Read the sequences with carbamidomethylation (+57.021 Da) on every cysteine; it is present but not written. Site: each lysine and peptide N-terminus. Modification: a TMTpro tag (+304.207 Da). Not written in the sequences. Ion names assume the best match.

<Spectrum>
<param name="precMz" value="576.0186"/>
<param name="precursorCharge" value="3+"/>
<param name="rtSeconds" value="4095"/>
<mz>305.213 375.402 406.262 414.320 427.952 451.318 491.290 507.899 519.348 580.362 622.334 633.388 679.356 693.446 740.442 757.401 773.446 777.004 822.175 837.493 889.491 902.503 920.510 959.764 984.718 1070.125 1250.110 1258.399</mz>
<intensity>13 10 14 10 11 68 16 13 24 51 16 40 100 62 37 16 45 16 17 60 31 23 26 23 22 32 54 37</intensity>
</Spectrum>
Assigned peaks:
y1+ +K 451.318
y2+ +E 580.362
y3+ +L 693.446
b1+ +T 406.262
b2+ +I 519.348
b3+ +N 633.388
b5+ +WT 920.510
b5-H2O+ 902.503
intact tag 305.213
Matches: {"TINWTLLEK": 0.99}
Mods: only the fixed ones | Calculated mass: 1725.0322 Da | Mass error: +1.0 ppm | Matched intensity: 36% | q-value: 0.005 | Stretches of unproven order: W4-T5

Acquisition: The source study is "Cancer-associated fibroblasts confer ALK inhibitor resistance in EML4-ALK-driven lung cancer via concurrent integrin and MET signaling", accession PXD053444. Organism(s): Homo sapiens. Sample details: run type: fraction series; extract: whole proteome (no phospho-enrichment); tmt channels: vehicle (DMSO) or ALK inhibitor (AL1), monoculture or coculture with fibroblasts, 4 replicates each; fraction: 01. Proteins were proteolysed with trypsin. The spectra were recorded on Q Exactive.